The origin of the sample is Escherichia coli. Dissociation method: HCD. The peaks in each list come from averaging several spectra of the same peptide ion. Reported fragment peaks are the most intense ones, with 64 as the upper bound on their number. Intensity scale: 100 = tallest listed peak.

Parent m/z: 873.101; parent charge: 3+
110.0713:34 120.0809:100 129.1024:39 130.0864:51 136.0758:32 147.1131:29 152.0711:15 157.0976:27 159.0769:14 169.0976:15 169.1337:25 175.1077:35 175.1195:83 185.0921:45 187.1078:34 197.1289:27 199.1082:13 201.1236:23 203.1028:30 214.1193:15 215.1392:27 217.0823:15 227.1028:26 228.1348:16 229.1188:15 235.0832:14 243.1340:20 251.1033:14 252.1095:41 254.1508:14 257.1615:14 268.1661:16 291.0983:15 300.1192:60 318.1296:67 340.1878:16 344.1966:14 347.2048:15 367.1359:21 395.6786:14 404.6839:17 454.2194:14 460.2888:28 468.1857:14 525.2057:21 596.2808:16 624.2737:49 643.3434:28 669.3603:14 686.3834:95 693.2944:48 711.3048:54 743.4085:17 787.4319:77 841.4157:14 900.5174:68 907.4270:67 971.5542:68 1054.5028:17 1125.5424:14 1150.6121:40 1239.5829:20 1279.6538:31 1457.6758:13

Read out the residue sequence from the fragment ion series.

Precursor m/z = 873.101, charge = 3+, neutral mass = 2616.281 Da.

Stepping through the y ions from the C-terminus, beginning from water plus a proton (19.018):
y1 175.1195: +156.1017 = R
y3 347.2048: +172.0853 = tentatively A + T, order unknown
y4 460.2888: +113.0840 = L/I
y6 686.3834: +226.0946 = tentatively E + P, order unknown
y7 787.4319: +101.0485 = T
y8 900.5174: +113.0855 = L/I
y9 971.5542: +71.0368 = A
y10 1150.6121: +179.0579 = Y(+15.99)
y11 1279.6538: +129.0417 = E
Step from the last y ion to MH+: 1337.63 = a stretch of undetermined residues

b series | from N-terminus | start H+ (1.007):
b2 252.1095: +251.1022 = tentatively H + N, order unknown
b3 367.1359: +115.0264 = D
b4 468.1857: +101.0498 = T
b5 525.2057: +57.0200 = G
b6 624.2737: +99.0680 = V
b7 711.3048: +87.0311 = S
b9 907.4270: +196.1222 = tentatively P + V, order unknown
b10 1054.5028: +147.0758 = F
b11 1125.5424: +71.0396 = A
b(n) 1239.5829: +114.0405 = a gap consistent with N, or G + G

Between the cleavages of b 1239.5829 and y 1279.6538, by the precursor mass: 99.06 = V

Reading, N- to C-terminus: (251.1022 Da)DTGVS(196.1222 Da)FA(114.0405 Da)VEY(ox)ALT(226.0946 Da)L(172.0853 Da)R (unresolved stretches are given as masses). Read L as L or I.

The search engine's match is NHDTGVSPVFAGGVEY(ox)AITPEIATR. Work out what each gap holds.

- NH: calculated 251.102, observed 251.1022
- PV: calculated 196.121, observed 196.1222
- GG: calculated 114.043, observed 114.0405
- PE: calculated 226.095, observed 226.0946
- AT: calculated 172.085, observed 172.0853
Peptide mass: 2616.282 Da (calculated).

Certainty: 0.99
Peak identities:
mz,ion
175.1195,y1+
347.2048,y3+
460.2888,y4+
686.3834,y6+
787.4319,y7+
900.5174,y8+
971.5542,y9+
1150.6121,y10+
1279.6538,y11+
252.1095,b2+
367.1359,b3+
468.1857,b4+
525.2057,b5+
624.2737,b6+
711.3048,b7+
404.6839,b8++
907.4270,b9+
454.2194,b9++
1054.5028,b10+
1125.5424,b11+
1239.5829,b13+
669.3603,y6-NH3+
235.0832,b2-NH3+
693.2944,b7-H2O+
395.6786,b8-H2O++
596.2808,a6+
129.1024,internal GV-CO
157.0976,internal GV
159.0769,internal TG
169.0976,internal VS-H2O
169.1337,internal PV-CO
185.0921,internal SP
187.1078,internal VS
197.1289,internal PV
199.1082,internal TP
201.1236,internal VE-CO
214.1193,internal GGV
215.1392,internal IT
217.0823,internal DT
227.1028,internal PE
229.1188,internal VE
243.1340,internal EI
251.1033,internal Y(ox)A
340.1878,internal PEI
344.1966,internal PVF
110.0713,imm(H)
120.0809,imm(F)
136.0758,imm(Y)